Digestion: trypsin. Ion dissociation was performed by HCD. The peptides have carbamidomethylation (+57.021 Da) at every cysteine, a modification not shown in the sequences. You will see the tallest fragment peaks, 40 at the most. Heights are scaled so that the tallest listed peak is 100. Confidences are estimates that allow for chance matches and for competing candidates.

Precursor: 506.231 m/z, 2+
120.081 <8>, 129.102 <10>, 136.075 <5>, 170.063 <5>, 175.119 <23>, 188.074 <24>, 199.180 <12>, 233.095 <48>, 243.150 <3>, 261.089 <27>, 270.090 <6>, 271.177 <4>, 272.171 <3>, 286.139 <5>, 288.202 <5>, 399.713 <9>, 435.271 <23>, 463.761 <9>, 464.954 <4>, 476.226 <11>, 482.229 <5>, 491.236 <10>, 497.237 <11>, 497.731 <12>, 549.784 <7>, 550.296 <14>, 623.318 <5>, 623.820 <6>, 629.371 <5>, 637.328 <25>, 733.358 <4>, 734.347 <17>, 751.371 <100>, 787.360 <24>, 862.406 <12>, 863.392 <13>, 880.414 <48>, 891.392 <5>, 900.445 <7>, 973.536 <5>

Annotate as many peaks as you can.
175.119 = y1, 288.202 = y2, 435.271 = y3, 550.296 = y4, 637.328 = y5, 751.371 = y6, 880.414 = y7, 261.089 = b2, 271.177 = y2-NH3, 733.358 = y6-H2O, 734.347 = y6-NH3, 862.406 = y7-H2O, 863.392 = y7-NH3, 233.095 = a2, 120.081 = imm. F

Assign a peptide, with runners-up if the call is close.
MQ[Deamidated]NSDFLR
Posterior probability: 99%
Alternatives: none